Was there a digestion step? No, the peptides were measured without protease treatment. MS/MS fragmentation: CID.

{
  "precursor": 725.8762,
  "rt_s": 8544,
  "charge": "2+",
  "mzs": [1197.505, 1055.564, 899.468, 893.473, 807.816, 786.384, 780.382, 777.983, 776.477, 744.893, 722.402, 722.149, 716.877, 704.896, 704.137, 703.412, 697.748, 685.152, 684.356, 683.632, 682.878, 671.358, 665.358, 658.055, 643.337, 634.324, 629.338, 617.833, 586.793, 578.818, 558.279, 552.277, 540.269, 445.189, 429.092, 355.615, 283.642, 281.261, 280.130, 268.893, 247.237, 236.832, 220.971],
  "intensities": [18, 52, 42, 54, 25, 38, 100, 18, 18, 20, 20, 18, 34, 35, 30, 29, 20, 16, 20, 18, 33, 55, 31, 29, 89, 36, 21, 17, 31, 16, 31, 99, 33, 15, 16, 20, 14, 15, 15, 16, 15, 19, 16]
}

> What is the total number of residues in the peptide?
The peptide is 12 residues long.

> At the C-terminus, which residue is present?
The residue is phenylalanine (F).

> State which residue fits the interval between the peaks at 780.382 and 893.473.
The step is 113.091; leucine or isoleucine (L/I) has residue mass 113.084 and matches it.

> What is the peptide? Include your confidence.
{"SEIDLLDIRTEF": "99%"}

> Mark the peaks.
780.382,y6+
552.277,y4+
643.337,b11++
671.358,b6+
893.473,y7+
1055.564,b9+
899.468,b8+
786.384,b7+
634.324,b11-H2O++
716.877,precursor-H2O++
540.269,b5-H2O+
665.358,y5+
558.279,b5+
617.833,y10++
578.818,b10++
445.189,b4+

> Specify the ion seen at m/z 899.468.
m/z 899.468 corresponds to b8+, i.e. the first 8 residues (SEIDLLDI), charge 1+.